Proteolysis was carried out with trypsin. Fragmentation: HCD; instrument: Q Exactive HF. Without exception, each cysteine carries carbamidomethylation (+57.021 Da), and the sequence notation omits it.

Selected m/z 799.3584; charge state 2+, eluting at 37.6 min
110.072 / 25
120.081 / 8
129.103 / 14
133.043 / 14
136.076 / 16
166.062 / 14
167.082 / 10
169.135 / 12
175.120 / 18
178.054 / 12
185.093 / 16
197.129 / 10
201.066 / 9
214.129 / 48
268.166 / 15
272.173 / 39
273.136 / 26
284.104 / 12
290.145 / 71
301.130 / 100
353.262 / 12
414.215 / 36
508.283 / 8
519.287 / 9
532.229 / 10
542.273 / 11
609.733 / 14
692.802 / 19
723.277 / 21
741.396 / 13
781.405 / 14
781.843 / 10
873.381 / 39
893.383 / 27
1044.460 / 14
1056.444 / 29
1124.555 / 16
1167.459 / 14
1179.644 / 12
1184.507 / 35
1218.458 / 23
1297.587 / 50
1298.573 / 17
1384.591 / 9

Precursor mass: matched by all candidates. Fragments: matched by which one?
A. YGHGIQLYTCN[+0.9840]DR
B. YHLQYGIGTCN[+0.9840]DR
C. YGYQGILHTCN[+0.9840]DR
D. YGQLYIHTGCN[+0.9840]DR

Answer: B, YHLQYGIGTCN[+0.9840]DR. Series b and y, matched ions: 2 for A, 10 for B, 2 for C and 3 for D.

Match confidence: 0.99
What each peak is:
110.07 → immonium H
133.04 → immonium C(cam)
136.08 → immonium Y
175.12 → y(1)
273.14 → a(2)
290.15 → y(2)
301.13 → b(2)
414.22 → b(3)
542.27 → b(4)
723.28 → y(6)
893.38 → y(8)
1056.44 → y(9)
1184.51 → y(10)
1297.59 → y(11)